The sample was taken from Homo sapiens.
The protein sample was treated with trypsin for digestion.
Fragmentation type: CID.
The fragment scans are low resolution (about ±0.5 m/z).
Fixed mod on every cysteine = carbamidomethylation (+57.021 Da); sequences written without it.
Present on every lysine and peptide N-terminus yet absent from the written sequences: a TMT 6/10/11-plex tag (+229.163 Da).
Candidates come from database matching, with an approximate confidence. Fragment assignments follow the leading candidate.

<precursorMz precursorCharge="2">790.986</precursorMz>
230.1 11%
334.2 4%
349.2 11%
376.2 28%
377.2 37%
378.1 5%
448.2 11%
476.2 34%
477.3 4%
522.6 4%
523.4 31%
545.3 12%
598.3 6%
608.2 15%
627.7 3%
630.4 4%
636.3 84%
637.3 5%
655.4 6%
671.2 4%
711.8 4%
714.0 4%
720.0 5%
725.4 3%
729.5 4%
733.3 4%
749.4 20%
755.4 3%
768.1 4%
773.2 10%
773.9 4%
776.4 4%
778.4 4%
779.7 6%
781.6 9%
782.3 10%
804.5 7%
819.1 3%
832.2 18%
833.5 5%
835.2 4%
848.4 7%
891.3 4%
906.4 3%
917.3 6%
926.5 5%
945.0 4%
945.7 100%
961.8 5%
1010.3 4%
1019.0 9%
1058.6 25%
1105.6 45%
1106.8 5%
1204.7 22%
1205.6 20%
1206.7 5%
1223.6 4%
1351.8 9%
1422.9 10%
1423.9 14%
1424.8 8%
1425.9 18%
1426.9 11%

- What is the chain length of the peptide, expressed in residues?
  9 residues in total.

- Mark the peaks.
  376.2 y1, 523.4 y2, 749.4 y4, 848.4 y5, 945.7 y6, 1105.6 y7, 1204.7 y8, 377.2 b1, 476.2 b2, 733.3 b4, 1058.6 b7, 349.2 a1, 448.2 a2, 608.2 a3, 804.5 a5, 636.3 b3 or y3, 378.1 b1 isotope, 477.3 b2 isotope, 1106.8 y7 isotope

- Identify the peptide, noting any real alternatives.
  1. FVCPVILFK - 0.99

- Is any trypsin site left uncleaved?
  Missed sites: 0.

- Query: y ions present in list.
  y1, y2, y4, y5, y6, y7 and y8.